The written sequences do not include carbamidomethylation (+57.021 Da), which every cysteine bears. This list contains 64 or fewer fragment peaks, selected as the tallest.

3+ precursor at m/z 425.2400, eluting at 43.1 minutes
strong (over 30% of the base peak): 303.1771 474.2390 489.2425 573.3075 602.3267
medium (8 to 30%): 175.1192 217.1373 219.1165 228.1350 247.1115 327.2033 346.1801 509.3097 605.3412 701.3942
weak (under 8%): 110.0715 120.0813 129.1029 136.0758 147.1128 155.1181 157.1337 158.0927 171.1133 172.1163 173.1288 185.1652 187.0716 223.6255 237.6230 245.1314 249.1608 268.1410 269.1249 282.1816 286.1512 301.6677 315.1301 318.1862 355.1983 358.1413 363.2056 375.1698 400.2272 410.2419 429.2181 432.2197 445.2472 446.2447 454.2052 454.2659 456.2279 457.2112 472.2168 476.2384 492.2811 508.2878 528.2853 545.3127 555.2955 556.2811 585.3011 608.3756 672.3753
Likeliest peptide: M[Oxidation]VVQVVIGEQR (probable)
Modifications: oxidation on M1
Elemental formula: C54H96N16O17S
Theoretical neutral mass: 1272.6860 Da
Share of listed intensity explained: 81%
Cleavages seen: 9 of 10
Protein match: Dynein light chain Tctex-type protein 2B (DYNLT2B, Q8WW35)
Position in protein: 91-101
Precursor neutral mass: 1272.698 Da
Labelled peaks: 175.1192 y1, 303.1771 y2, 432.2197 y3, 489.2425 y4, 602.3267 y5, 301.6677 y5^2, 701.3942 y6, 247.1115 b2, 346.1801 b3, 474.2390 b4, 573.3075 b5, 672.3753 b6, 158.0927 y1-17, 286.1512 y2-17, 472.2168 y4-17, 585.3011 y5-17, 282.1816 b3-64, 410.2419 b4-64, 456.2279 b4-18, 457.2112 b4-17, 509.3097 b5-64, 555.2955 b5-18, 556.2811 b5-17, 608.3756 b6-64, 219.1165 a2, 318.1862 a3, 446.2447 a4, 545.3127 a5, 171.1133 IG internal, 187.0716 GE internal, 228.1350 VQ internal, 315.1301 GEQ internal, 327.2033 VVQ internal

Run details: Biological source: Homo sapiens. enzyme=trypsin. The spectra were recorded with HCD fragmentation.